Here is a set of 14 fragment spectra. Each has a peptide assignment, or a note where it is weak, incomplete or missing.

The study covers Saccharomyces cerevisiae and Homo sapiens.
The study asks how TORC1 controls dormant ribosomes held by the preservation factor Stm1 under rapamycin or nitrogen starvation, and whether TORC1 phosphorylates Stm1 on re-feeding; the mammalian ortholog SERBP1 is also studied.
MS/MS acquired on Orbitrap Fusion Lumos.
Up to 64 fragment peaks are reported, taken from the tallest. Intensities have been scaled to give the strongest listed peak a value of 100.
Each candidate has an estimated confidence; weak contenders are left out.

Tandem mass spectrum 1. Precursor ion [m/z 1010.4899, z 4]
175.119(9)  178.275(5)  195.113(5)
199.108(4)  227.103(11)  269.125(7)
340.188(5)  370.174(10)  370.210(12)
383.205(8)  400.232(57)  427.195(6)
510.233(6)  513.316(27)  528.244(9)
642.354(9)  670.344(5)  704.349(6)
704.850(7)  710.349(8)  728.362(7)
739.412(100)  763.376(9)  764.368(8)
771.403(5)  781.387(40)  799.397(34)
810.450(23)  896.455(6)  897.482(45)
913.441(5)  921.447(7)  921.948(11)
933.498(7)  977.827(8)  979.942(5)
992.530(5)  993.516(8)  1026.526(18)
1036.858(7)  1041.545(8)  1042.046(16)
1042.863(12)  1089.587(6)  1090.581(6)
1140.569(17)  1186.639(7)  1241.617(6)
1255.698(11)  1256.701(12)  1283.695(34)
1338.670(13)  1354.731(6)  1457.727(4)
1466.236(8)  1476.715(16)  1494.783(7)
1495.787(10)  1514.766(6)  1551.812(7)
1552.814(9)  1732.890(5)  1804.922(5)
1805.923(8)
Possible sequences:
#1 TGPSGQSLAPPPPPYRQPPGVPNGPSS[+79.9663]PTNESAPELPQR	strong, 90%
#2 TGPSGQSLAPPPPPYRQPPGVPNGPS[+79.9663]SPTNESAPELPQR	very weak, 5%
PTMs: phosphorylation on S27; Chemical formula: C173H269N50O60P; Mass error: +0.8 ppm; Neutral mass: 4037.930 Da
Ion assignments for the first candidate:
* 175.119 = y1+
* 400.232 = y3+
* 513.316 = y4+
* 642.354 = y5+
* 739.412 = y6+
* 370.210 = y6++
* 810.450 = y7+
* 897.482 = y8+
* 1026.526 = y9+
* 1140.569 = y10+
* 1241.617 = y11+
* 1338.670 = y12+
* 528.244 = b6+
* 728.362 = b8+
* 799.397 = b9+
* 896.455 = b10+
* 1041.545 = b21++
* 383.205 = y3-NH3+
* 704.349 = y13-H3PO4++
* 510.233 = b6-H2O+
* 710.349 = b8-H2O+
* 781.387 = b9-H2O+
* 771.403 = a9+
* 195.113 = int. PP
* 199.108 = int. PT
* 227.103 = int. PE
* 269.125 = int. PNG
* 340.188 = int. PEL
* 370.174 = int. PSGQ
* 704.850 = y13-H3PO4++ 13C
* 1042.046 = b21++ 13C

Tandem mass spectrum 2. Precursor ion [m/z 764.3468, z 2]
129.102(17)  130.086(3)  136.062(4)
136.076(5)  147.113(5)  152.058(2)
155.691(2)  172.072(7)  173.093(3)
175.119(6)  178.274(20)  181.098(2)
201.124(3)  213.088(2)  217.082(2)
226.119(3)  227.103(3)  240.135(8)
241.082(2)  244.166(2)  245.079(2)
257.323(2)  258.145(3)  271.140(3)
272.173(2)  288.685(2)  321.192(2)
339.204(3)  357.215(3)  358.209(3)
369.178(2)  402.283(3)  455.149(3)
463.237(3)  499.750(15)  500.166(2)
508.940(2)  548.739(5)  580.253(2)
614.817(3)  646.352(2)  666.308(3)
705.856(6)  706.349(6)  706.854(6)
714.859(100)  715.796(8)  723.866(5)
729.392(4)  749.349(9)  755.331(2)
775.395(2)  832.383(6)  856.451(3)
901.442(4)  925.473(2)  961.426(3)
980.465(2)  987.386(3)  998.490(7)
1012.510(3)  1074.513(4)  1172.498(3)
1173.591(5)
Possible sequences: unknown
Neutral mass: 1526.679 Da

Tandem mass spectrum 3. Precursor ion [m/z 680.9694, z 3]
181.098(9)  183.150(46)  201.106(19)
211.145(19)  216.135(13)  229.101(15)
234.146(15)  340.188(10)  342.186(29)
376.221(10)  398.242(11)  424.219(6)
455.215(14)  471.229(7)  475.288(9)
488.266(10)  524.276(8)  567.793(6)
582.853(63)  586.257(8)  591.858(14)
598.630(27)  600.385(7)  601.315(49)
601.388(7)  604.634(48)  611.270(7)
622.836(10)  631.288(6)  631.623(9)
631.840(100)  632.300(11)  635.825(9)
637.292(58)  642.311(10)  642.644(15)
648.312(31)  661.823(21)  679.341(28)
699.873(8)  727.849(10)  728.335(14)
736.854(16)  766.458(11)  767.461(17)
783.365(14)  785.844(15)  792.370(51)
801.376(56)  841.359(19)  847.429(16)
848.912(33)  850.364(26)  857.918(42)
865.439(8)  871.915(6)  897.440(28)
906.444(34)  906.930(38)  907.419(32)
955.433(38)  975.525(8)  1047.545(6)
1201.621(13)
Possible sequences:
#1 MPIEDSS[+79.9663]PEKGREEAASK	strong, 95%
PTMs: phosphorylation on S7; Chemical formula: C80H134N23O35PS; Mass error: -0.4 ppm; Neutral mass: 2039.886 Da
Ion assignments:
* 234.146 = y2+
* 376.221 = y4+
* 847.429 = y8+
* 424.219 = y8++
* 975.525 = y9+
* 488.266 = y9++
* 1201.621 = y11+
* 601.315 = y11++
* 728.335 = y13++
* 785.844 = y14++
* 850.364 = y15++
* 955.433 = y17++
* 637.292 = y17+++
* 229.101 = b2+
* 342.186 = b3+
* 471.229 = b4+
* 586.257 = b5+
* 216.135 = y2-H2O+
* 635.825 = y12-H3PO4++
* 679.341 = y13-H3PO4++
* 736.854 = y14-H3PO4++
* 801.376 = y15-H3PO4++
* 841.359 = y15-H2O++
* 857.918 = y16-H3PO4++
* 906.444 = y17-H3PO4++
* 201.106 = a2+
* 648.312 = precursor-H3PO4+++
* 183.150 = int. PI-CO
* 211.145 = int. PI
* 340.188 = int. PIE
* 455.215 = int. PIED

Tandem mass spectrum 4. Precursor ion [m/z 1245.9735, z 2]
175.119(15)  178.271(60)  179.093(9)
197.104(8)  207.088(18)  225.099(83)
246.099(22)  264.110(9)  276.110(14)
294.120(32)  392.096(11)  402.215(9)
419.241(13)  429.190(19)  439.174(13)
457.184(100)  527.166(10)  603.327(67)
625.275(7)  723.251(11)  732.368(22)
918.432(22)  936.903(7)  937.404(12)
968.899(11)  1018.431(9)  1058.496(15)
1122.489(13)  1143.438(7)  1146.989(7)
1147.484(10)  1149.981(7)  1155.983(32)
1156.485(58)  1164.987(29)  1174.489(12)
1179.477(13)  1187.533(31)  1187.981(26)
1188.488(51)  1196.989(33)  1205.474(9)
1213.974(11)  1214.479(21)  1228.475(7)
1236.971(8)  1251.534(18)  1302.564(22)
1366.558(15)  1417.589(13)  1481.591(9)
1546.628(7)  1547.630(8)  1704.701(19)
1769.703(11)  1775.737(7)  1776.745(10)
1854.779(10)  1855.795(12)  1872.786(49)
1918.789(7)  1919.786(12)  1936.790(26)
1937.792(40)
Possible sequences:
#1 HSS[+79.9663]YPAGTEDDEGM[+15.9949]GEEPSPFR	strong, 85%
#2 HS[+79.9663]SYPAGTEDDEGM[+15.9949]GEEPSPFR	very weak, 10%
PTMs: phosphorylation on S3 and oxidation on M14; Chemical formula: C100H144N27O44PS; Mass error: +0.2 ppm; Neutral mass: 2489.932 Da
Ion assignments for the first candidate:
* 175.119 = y1+
* 419.241 = y3+
* 603.327 = y5+
* 732.368 = y6+
* 918.432 = y8+
* 1122.489 = y10+
* 1251.534 = y11+
* 1366.558 = y12+
* 1481.591 = y13+
* 1936.790 = y18+
* 968.899 = y18++
* 225.099 = b2+
* 392.096 = b3+
* 723.251 = b6+
* 402.215 = y3-NH3+
* 1058.496 = y10-CH4SO+
* 1187.533 = y11-CH4SO+
* 1302.564 = y12-CH4SO+
* 1417.589 = y13-CH4SO+
* 1546.628 = y14-CH4SO+
* 1704.701 = y16-CH4SO+
* 1775.737 = y17-CH4SO+
* 1872.786 = y18-CH4SO+
* 1918.789 = y18-H2O+
* 936.903 = y18-CH4SO++
* 207.088 = b2-H2O+
* 294.120 = b3-H3PO4+
* 457.184 = b4-H3PO4+
* 625.275 = b6-H3PO4+
* 197.104 = a2+
* 1196.989 = precursor-H3PO4++
* 1213.974 = precursor-CH4SO++
* 1236.971 = precursor-H2O++
* 937.404 = y18-CH4SO++ 13C
* 1214.479 = precursor-CH4SO++ 13C
* 1547.630 = y14-CH4SO+ 13C
* 1776.745 = y17-CH4SO+ 13C
* 1919.786 = y18-H2O+ 13C
* 1937.792 = y18+ 13C

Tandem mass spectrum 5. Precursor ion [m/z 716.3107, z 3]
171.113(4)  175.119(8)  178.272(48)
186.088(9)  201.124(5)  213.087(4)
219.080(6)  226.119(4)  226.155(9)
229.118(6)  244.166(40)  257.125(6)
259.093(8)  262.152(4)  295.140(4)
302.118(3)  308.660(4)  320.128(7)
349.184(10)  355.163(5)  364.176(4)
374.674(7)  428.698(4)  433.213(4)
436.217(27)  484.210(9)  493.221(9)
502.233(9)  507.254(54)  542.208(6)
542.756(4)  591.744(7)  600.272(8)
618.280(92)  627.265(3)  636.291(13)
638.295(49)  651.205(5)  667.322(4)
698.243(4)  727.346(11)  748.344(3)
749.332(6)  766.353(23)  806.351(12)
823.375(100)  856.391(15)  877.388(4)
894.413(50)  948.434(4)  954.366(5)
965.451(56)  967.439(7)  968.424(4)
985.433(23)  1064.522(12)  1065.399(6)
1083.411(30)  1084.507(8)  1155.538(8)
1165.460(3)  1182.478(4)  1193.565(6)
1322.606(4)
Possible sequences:
#1 AM[+15.9949]TLS[+79.9663]PQEEVAAGQMASSSR	very strong, 99%
PTMs: oxidation on M2 and phosphorylation on S5; Chemical formula: C82H140N25O36PS2; Mass error: +1.4 ppm; Neutral mass: 2145.910 Da
Ion assignments:
* 175.119 = y1+
* 262.152 = y2+
* 349.184 = y3+
* 436.217 = y4+
* 507.254 = y5+
* 638.295 = y6+
* 766.353 = y7+
* 823.375 = y8+
* 894.413 = y9+
* 965.451 = y10+
* 1064.522 = y11+
* 1193.565 = y12+
* 1322.606 = y13+
* 219.080 = b2+
* 320.128 = b3+
* 433.213 = b4+
* 954.366 = b8+
* 1083.411 = b9+
* 1182.478 = b10+
* 748.344 = y7-H2O+
* 749.332 = y7-NH3+
* 374.674 = y7-H2O++
* 806.351 = y8-NH3+
* 877.388 = y9-NH3+
* 302.118 = b3-H2O+
* 502.233 = b5-H3PO4+
* 727.346 = b7-H3PO4+
* 856.391 = b8-H3PO4+
* 985.433 = b9-H3PO4+
* 1065.399 = b9-H2O+
* 1084.507 = b10-H3PO4+
* 1165.460 = b10-NH3+
* 1155.538 = b11-H3PO4+
* 171.113 = int. VA
* 186.088 = int. GQ
* 201.124 = int. EV-CO
* 226.119 = int. PQ
* 229.118 = int. EV
* 257.125 = int. AGQ
* 259.093 = int. EE
* 355.163 = int. PQE
* 484.210 = int. PQEE

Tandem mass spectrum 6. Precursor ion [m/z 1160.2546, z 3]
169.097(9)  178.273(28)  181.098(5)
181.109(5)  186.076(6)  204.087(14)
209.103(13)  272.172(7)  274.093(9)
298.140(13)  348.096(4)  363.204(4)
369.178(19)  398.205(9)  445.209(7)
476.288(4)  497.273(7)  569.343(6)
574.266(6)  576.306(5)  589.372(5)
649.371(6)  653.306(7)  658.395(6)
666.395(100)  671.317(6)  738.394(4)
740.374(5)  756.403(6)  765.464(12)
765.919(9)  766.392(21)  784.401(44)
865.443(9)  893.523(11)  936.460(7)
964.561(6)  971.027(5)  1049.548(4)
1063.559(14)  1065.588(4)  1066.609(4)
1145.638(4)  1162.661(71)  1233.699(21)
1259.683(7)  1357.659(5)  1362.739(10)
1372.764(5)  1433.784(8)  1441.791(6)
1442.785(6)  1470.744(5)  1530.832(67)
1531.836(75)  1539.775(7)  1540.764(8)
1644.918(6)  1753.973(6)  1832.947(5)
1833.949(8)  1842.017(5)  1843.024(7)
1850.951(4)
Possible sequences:
#1 HAPTYTIPLS[+79.9663]PVLS[+79.9663]PTLPAEAPTAQVPPSLPR	strong, 95%
PTMs: phosphorylation on S10 and phosphorylation on S14; Chemical formula: C153H246N38O50P2; Mass error: +2.0 ppm; Neutral mass: 3477.742 Da
Ion assignments:
* 272.172 = y2+
* 569.343 = y5+
* 666.395 = y6+
* 765.464 = y7+
* 893.523 = y8+
* 964.561 = y9+
* 1162.661 = y11+
* 1233.699 = y12+
* 1362.739 = y13+
* 1433.784 = y14+
* 1530.832 = y15+
* 765.919 = y15++
* 1842.017 = y18+
* 209.103 = b2+
* 671.317 = b6+
* 784.401 = b7+
* 1357.659 = b12+
* 1470.744 = b13+
* 649.371 = y6-NH3+
* 1145.638 = y11-NH3+
* 653.306 = b6-H2O+
* 766.392 = b7-H2O+
* 1063.559 = b10-H3PO4+
* 1259.683 = b12-H3PO4+
* 1372.764 = b13-H3PO4+
* 1539.775 = b14-H3PO4+
* 1850.951 = b17-H3PO4+
* 181.109 = a2+
* 756.403 = a7+
* 169.097 = int. AP
* 298.140 = int. PAE
* 369.178 = int. PAEA
* 398.205 = int. PTAQ
* 497.273 = int. PTAQV
* 574.266 = int. PLS[+79.9663]PV
* 576.306 = int. PTYTI
* 1531.836 = y15+ 13C
* 1540.764 = b14-H3PO4+ 13C
* 1843.024 = y18+ 13C

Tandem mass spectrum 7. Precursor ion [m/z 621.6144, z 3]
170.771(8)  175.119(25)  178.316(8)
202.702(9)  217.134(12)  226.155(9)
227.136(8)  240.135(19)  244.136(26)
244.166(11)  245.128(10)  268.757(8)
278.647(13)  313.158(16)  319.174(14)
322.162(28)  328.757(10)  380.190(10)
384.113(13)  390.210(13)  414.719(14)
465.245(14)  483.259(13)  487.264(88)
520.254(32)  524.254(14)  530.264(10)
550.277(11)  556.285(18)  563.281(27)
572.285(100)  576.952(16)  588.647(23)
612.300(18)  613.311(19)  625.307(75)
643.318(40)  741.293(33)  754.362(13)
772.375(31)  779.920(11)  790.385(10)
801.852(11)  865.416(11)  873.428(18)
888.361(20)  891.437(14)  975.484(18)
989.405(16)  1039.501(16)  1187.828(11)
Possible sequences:
#1 EKDKEPFTFSS[+79.9663]PASGR	very strong, 98%
PTMs: phosphorylation on S11; Chemical formula: C78H120N21O30P; Mass error: -1.8 ppm; Neutral mass: 1861.821 Da
Ion assignments:
* 175.119 = y1+
* 319.174 = y3+
* 390.210 = y4+
* 487.264 = y5+
* 244.136 = y5++
* 741.293 = y7+
* 888.361 = y8+
* 989.405 = y9+
* 975.484 = b8+
* 556.285 = y6-H3PO4+
* 278.647 = y6-H3PO4++
* 643.318 = y7-H3PO4+
* 322.162 = y7-H3PO4++
* 790.385 = y8-H3PO4+
* 891.437 = y9-H3PO4+
* 754.362 = y14-H3PO4++
* 240.135 = b2-H2O+
* 483.259 = b4-H2O+
* 612.300 = b5-H2O+
* 217.134 = int. PF-CO
* 245.128 = int. PF

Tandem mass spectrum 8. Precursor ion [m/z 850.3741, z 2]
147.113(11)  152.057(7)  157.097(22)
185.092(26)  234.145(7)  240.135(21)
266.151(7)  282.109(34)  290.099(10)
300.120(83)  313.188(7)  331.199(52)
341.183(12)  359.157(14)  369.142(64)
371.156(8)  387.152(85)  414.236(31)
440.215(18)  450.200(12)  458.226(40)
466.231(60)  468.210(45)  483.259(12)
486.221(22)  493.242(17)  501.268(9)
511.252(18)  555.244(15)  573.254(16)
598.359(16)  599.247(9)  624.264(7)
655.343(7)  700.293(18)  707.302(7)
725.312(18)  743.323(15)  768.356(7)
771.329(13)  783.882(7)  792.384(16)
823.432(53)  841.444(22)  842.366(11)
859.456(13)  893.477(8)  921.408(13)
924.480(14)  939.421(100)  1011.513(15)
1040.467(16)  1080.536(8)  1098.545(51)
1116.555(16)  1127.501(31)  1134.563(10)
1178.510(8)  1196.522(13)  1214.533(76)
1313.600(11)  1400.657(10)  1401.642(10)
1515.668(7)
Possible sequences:
#1 PSDSVSSTPAATST[+79.9663]PSK	strong, 90%
#2 PSDSVSSTPAATS[+79.9663]TPSK	very weak, 5%
PTMs: phosphorylation on T14; Chemical formula: C66H111N18O32P; Mass error: -0.8 ppm; Neutral mass: 1698.734 Da
Ion assignments for the first candidate:
* 147.113 = y1+
* 234.145 = y2+
* 331.199 = y3+
* 599.247 = y5+
* 700.293 = y6+
* 771.329 = y7+
* 842.366 = y8+
* 939.421 = y9+
* 1040.467 = y10+
* 1127.501 = y11+
* 1214.533 = y12+
* 1313.600 = y13+
* 1515.668 = y15+
* 185.092 = b2+
* 300.120 = b3+
* 387.152 = b4+
* 486.221 = b5+
* 573.254 = b6+
* 313.188 = y3-H2O+
* 414.236 = y4-H3PO4+
* 501.268 = y5-H3PO4+
* 841.444 = y9-H3PO4+
* 921.408 = y9-H2O+
* 1116.555 = y12-H3PO4+
* 1196.522 = y12-H2O+
* 282.109 = b3-H2O+
* 369.142 = b4-H2O+
* 468.210 = b5-H2O+
* 555.244 = b6-H2O+
* 743.323 = b8-H2O+
* 157.097 = a2+
* 359.157 = a4+
* 458.226 = a5+
* 240.135 = int. PAA
* 290.099 = int. SDS
* 341.183 = int. TPAA

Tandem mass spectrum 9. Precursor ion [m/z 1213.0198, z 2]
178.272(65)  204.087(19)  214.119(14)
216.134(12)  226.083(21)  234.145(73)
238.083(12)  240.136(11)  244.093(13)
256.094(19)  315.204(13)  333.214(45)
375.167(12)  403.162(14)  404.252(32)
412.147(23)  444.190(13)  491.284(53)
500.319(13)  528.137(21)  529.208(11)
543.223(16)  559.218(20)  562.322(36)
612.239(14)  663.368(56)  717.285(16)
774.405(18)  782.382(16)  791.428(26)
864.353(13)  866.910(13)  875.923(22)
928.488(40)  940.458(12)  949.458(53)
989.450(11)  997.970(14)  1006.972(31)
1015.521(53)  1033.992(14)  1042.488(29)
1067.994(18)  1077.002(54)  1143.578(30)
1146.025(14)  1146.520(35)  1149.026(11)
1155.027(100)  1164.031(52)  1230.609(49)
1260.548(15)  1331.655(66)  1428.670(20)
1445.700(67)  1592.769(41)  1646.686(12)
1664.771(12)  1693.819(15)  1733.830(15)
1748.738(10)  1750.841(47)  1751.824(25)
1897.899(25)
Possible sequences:
#1 SSS[+79.9663]ADFGTFNTSQSHQTASAVSK	strong, 85%
#2 SS[+79.9663]SADFGTFNTSQSHQTASAVSK	very weak, 10%
PTMs: phosphorylation on S3; Chemical formula: C97H150N29O42P; Mass error: +0.8 ppm; Neutral mass: 2424.025 Da
Ion assignments for the first candidate:
* 234.145 = y2+
* 333.214 = y3+
* 404.252 = y4+
* 491.284 = y5+
* 562.322 = y6+
* 663.368 = y7+
* 791.428 = y8+
* 928.488 = y9+
* 1015.521 = y10+
* 1143.578 = y11+
* 1230.609 = y12+
* 1331.655 = y13+
* 1445.700 = y14+
* 1592.769 = y15+
* 1693.819 = y16+
* 1750.841 = y17+
* 875.923 = y17++
* 1897.899 = y18+
* 949.458 = y18++
* 1006.972 = y19++
* 1042.488 = y20++
* 528.137 = b5+
* 216.134 = y2-H2O+
* 315.204 = y3-H2O+
* 774.405 = y8-NH3+
* 1428.670 = y14-NH3+
* 940.458 = y18-H2O++
* 997.970 = y19-H2O++
* 1077.002 = y21-H3PO4++
* 244.093 = b3-H3PO4+
* 1164.031 = precursor-H3PO4++
* 1751.824 = y17+ 13C

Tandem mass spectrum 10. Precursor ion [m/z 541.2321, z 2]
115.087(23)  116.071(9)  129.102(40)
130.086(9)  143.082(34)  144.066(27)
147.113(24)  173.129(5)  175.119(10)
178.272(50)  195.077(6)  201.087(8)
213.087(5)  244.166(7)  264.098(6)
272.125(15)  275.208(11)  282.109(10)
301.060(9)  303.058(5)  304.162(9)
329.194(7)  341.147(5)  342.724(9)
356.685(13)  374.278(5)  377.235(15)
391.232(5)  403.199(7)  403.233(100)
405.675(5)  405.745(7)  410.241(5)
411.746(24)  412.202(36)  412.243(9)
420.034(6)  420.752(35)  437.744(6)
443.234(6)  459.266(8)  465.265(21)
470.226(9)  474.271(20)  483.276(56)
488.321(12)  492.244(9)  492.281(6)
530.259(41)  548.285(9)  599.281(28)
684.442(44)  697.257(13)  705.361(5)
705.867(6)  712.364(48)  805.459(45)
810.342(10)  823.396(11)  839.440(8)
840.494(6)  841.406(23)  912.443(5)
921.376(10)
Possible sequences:
#1 AAELS[+79.9663]PEER	very strong, 99%
PTMs: phosphorylation on S5; Chemical formula: C41H69N12O20P; Mass error: +0.7 ppm; Neutral mass: 1080.450 Da
Ion assignments:
* 175.119 = y1+
* 304.162 = y2+
* 530.259 = y4+
* 697.257 = y5+
* 810.342 = y6+
* 405.675 = y6++
* 143.082 = b2+
* 272.125 = b3+
* 599.281 = y5-H3PO4+
* 712.364 = y6-H3PO4+
* 356.685 = y6-H3PO4++
* 841.406 = y7-H3PO4+
* 921.376 = y7-H2O+
* 912.443 = y8-H3PO4+
* 115.087 = a2+
* 492.244 = precursor-H3PO4++

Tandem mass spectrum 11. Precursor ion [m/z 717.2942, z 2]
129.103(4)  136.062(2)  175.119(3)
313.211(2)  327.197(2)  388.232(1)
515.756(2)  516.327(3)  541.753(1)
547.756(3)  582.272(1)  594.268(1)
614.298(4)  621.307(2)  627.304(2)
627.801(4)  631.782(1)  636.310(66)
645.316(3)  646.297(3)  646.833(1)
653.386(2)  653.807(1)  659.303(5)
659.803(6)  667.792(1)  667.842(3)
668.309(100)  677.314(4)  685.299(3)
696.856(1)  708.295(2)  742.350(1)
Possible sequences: unknown
Neutral mass: 1432.574 Da

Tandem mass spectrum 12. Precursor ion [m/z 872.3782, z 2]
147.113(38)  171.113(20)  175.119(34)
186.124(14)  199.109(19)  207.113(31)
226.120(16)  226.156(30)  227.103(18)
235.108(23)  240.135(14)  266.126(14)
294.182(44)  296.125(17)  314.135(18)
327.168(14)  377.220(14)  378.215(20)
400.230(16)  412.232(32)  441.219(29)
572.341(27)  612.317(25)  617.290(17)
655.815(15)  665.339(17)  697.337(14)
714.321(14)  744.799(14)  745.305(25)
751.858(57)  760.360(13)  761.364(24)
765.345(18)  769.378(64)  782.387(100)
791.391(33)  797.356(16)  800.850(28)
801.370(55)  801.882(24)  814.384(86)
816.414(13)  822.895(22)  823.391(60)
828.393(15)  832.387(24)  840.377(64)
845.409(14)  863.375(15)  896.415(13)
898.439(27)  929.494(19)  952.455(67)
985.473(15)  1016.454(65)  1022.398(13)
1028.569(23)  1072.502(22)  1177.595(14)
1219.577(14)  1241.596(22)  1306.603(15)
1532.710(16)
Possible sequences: none found
Neutral mass: 1742.742 Da

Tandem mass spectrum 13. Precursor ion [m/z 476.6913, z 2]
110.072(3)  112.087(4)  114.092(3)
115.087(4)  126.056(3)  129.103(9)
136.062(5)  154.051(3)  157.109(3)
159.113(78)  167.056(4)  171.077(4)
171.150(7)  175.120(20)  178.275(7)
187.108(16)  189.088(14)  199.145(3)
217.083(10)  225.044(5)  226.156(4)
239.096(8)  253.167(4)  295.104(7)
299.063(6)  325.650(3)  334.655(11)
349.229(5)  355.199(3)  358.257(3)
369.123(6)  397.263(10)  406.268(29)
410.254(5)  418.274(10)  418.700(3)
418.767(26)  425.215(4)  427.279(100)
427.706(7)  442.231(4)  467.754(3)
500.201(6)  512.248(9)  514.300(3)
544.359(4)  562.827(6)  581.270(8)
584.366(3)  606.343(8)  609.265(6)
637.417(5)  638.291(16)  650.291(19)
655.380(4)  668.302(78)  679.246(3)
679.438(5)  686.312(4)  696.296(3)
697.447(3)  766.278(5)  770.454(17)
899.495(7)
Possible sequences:
#1 SVSS[+79.9663]SSYR	strong, 95%
PTMs: phosphorylation on S4; Chemical formula: C35H58N11O18P; Mass error: -1.9 ppm; Neutral mass: 951.368 Da
Ion assignments:
* 175.120 = y1+
* 425.215 = y3+
* 512.248 = y4+
* 679.246 = y5+
* 766.278 = y6+
* 187.108 = b2+
* 157.109 = y1-H2O+
* 581.270 = y5-H3PO4+
* 668.302 = y6-H3PO4+
* 334.655 = y6-H3PO4++
* 159.113 = a2+
* 427.706 = precursor-H3PO4++
* 112.087 = immonium R-NH3

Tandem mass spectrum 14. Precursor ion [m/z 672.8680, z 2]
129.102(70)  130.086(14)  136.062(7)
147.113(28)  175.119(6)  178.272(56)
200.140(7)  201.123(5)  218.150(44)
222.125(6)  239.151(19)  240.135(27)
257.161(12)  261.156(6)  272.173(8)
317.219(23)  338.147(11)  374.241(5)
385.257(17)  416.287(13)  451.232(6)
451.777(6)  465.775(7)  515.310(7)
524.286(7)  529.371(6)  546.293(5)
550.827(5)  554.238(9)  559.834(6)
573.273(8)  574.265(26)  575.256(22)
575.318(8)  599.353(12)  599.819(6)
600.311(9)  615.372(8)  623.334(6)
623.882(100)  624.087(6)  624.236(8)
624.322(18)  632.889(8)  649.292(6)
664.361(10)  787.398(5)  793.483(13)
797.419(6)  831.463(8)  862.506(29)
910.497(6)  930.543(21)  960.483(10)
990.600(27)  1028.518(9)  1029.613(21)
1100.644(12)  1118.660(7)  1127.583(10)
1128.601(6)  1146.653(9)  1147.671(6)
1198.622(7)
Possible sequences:
#1 KQKS[+79.9663]YTLVVAK	strong, 95%
PTMs: phosphorylation on S4; Chemical formula: C58H102N15O19P; Mass error: +0.0 ppm; Neutral mass: 1343.721 Da
Ion assignments:
* 147.113 = y1+
* 218.150 = y2+
* 317.219 = y3+
* 416.287 = y4+
* 529.371 = y5+
* 793.483 = y7+
* 960.483 = y8+
* 257.161 = b2+
* 385.257 = b3+
* 1028.518 = b8+
* 1127.583 = b9+
* 1198.622 = b10+
* 599.819 = b10++
* 129.102 = y1-H2O+
* 130.086 = y1-NH3+
* 200.140 = y2-H2O+
* 201.123 = y2-NH3+
* 862.506 = y8-H3PO4+
* 990.600 = y9-H3PO4+
* 1118.660 = y10-H3PO4+
* 559.834 = y10-H3PO4++
* 600.311 = y10-NH3++
* 239.151 = b2-H2O+
* 240.135 = b2-NH3+
* 930.543 = b8-H3PO4+
* 465.775 = b8-H3PO4++
* 1029.613 = b9-H3PO4+
* 515.310 = b9-H3PO4++
* 1100.644 = b10-H3PO4+
* 550.827 = b10-H3PO4++
* 623.882 = precursor-H3PO4++
* 664.361 = precursor-NH3++
* 1128.601 = b9+ 13C